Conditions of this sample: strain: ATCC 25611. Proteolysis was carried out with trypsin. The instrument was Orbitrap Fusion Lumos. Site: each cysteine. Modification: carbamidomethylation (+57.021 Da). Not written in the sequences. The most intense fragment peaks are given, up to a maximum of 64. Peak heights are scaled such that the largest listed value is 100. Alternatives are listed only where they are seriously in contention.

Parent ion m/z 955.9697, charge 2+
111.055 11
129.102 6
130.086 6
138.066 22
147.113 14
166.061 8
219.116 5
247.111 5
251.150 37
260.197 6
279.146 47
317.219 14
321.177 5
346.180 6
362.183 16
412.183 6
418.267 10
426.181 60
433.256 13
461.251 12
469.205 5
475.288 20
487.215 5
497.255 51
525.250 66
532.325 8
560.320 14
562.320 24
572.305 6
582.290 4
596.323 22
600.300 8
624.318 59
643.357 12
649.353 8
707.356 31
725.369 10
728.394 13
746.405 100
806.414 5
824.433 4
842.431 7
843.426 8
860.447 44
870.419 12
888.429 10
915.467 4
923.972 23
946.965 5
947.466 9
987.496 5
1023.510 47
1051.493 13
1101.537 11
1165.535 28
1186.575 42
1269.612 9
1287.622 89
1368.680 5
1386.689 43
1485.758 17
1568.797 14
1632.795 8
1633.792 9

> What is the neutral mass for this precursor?
1909.925 Da = 2 × (m/z − 1.00728).

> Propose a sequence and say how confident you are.
(fo)-HIM(ox)VVTYYNPSSGTGIK (confidence 90%)

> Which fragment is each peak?
129.102  y1-H2O
130.086  y1-NH3
138.066  a1
147.113  y1
166.061  b1
219.116  int. M(ox)V-CO
247.111  int. M(ox)V
251.150  a2
260.197  y2
279.146  b2
317.219  y3
346.180  int. M(ox)VV
362.183  b3-CH4SO
418.267  y4
426.181  b3
461.251  b4-CH4SO
475.288  y5
487.215  int. PSSGTG
497.255  a4
525.250  b4
560.320  b5-CH4SO
562.320  y6
596.323  a5
624.318  b5
649.353  y7
707.356  b6-H2O
725.369  b6
728.394  y8-H2O
746.405  y8
824.433  b7-CH4SO
842.431  y9-H2O
843.426  y9-NH3
860.447  y9
870.419  b7-H2O
888.429  b7
923.972  prec-CH4SO^2
946.965  prec-H2O^2
947.466  prec-NH3^2
987.496  b8-CH4SO
1023.510  y10
1051.493  b8
1101.537  b9-CH4SO
1165.535  b9
1186.575  y11
1269.612  y12-H2O
1287.622  y12
1368.680  y13-H2O
1386.689  y13
1485.758  y14
1568.797  y15-CH4SO
1632.795  y15
1633.792  y15 isotope

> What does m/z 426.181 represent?
At m/z 426.181: b3, corresponding to the first 3 residues (HIM), charge 1+.